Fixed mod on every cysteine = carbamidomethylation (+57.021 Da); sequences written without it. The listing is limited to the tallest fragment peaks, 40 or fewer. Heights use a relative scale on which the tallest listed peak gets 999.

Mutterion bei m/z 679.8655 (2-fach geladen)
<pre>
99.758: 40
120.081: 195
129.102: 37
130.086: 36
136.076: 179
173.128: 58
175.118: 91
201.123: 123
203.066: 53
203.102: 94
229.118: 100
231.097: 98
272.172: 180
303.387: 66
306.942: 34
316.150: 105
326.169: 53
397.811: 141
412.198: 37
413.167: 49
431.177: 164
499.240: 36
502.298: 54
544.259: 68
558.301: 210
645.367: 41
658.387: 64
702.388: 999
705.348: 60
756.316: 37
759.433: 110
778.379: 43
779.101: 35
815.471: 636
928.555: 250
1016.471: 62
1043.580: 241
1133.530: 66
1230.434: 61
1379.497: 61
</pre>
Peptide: SDLDLLGQQLTR
Conf.: near certain
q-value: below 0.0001
From protein: Plectin (A0A5K4F5Q6)
Taxon: Schistosoma mansoni
What each peak is:
702.388 y6
815.471 y7
928.555 y8
1043.580 y9
431.177 b4
201.123 internal DL-CO
316.150 b3
229.118 internal DL
175.118 y1
544.259 b5
203.066 b2
413.167 b4-H2O
645.367 y5

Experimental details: The origin of the sample is Schistosoma mansoni. Proteolysis was carried out with trypsin. Instrument used: Q Exactive HF.